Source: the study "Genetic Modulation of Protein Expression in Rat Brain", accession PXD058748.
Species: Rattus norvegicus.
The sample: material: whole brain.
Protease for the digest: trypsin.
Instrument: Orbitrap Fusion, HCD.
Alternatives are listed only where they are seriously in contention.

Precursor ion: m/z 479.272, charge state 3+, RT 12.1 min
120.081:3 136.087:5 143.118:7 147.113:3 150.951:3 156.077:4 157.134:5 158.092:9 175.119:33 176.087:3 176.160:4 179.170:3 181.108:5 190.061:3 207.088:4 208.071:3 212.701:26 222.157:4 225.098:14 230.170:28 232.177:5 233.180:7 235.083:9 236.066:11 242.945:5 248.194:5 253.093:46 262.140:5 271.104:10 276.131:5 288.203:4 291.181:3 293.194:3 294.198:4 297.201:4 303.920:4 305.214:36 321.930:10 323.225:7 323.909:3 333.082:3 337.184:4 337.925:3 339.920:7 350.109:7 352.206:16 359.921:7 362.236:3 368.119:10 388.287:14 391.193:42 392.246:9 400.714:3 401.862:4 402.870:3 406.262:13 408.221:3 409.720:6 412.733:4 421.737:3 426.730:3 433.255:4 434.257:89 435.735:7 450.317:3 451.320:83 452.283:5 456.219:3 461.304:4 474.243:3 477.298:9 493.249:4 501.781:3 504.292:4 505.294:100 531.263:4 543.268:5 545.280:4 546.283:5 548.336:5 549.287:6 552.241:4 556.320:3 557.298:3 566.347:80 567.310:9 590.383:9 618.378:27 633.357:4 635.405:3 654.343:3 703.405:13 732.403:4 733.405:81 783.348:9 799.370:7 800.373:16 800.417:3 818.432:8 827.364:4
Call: (tmtpro)-EAIDHDK(tmtpro) (99%)
Modifications: a TMTpro tag on the N-terminus and a TMTpro tag on K7
Elemental formula: C50[13C]14H104N12[15N]4O20
Theoretical neutral mass: 1434.7964 Da
Bond coverage: 6 of 6
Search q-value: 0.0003
From protein: Ribosomal protein S6 kinase (Rps6ka2, A0A8I6AWJ2)
Residues: 237-243
Protein's organism: Rattus norvegicus
Residues the ladder does not order: none
What each peak is: 225.098 is internal DH-CO, 253.093 is internal DH, 305.214 is tag ion, 352.206 is y_3++, 368.119 is internal DHD, 400.714 is y_4-H2O++, 406.262 is a_1, 409.720 is y_4++, 426.730 is b_5-H2O++, 434.257 is b_1, 435.735 is b_5++, 451.320 is y_1, 477.298 is a_2, 493.249 is b_6++, 501.781 is y_6++, 505.294 is b_2, 548.336 is y_2-H2O, 566.347 is y_2, 590.383 is a_3, 618.378 is b_3, 703.405 is y_3, 733.405 is b_4, 800.417 is y_4-H2O, 818.432 is y_4